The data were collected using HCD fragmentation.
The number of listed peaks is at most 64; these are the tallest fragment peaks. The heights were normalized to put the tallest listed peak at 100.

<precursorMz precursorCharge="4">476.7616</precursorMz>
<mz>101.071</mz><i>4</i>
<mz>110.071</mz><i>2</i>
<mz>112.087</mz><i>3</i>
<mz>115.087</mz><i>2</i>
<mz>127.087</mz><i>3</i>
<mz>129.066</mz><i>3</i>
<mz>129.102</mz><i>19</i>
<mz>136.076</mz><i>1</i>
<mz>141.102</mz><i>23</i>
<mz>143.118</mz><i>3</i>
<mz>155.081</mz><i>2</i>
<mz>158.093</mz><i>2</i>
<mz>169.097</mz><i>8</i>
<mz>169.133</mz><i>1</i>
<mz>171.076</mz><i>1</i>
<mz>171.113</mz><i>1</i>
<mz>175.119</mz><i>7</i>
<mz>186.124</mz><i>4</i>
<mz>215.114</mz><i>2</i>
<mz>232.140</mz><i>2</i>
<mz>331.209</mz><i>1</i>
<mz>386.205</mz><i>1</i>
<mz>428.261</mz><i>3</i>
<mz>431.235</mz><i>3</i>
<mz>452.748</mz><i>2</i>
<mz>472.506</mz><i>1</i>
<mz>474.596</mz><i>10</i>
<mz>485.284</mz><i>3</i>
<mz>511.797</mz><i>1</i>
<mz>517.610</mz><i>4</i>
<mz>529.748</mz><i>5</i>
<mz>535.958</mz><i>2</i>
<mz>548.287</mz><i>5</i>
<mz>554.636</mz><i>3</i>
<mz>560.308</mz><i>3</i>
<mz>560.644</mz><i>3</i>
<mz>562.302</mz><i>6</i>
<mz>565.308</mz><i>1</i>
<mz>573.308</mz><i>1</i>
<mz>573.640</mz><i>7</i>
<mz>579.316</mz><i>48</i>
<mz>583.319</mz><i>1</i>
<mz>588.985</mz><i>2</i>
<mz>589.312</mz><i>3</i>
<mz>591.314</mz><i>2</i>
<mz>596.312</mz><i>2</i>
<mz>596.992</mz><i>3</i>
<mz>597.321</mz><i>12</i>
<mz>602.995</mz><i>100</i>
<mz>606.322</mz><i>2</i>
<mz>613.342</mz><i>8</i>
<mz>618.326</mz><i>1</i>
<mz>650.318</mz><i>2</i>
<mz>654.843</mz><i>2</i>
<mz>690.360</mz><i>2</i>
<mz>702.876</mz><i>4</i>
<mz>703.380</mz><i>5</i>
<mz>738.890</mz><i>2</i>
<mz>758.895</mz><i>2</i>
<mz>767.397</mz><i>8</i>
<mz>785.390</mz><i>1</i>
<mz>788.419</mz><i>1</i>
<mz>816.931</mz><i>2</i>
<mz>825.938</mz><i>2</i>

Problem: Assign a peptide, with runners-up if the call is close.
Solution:
- PAGKEGLRGPRGDQGPVGR	0.99

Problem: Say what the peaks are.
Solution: 101.071: Q immonium, 112.087: R-NH3 immonium, 127.087: int GP-CO, 129.066: int AG, 141.102: a2, 143.118: int GL-CO, 155.081: int GP, 158.093: y1-NH3, 169.097: b2, 171.113: int GL, 175.119: y1, 186.124: int GK, 215.114: y2-NH3, 232.140: y2, 331.209: y3, 386.205: int AGKE, 428.261: y4, 431.235: b13+++, 472.506: p-NH3++++, 474.596: y14+++, 485.284: y5, 517.610: y15+++, 548.287: y11++, 560.308: y16+++, 560.644: y16+++ isotope, 579.316: y17+++, 596.312: y6-NH3, 602.995: y18+++, 613.342: y6, 702.876: y14-NH3++, 703.380: y14-NH3++ isotope, 738.890: b15++, 767.397: y15-NH3++, 785.390: y8

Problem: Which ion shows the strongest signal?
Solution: That peak, m/z 602.995, is y18+++: the last 18 residues (AGKEGLRGPRGDQGPVGR), charge 3+.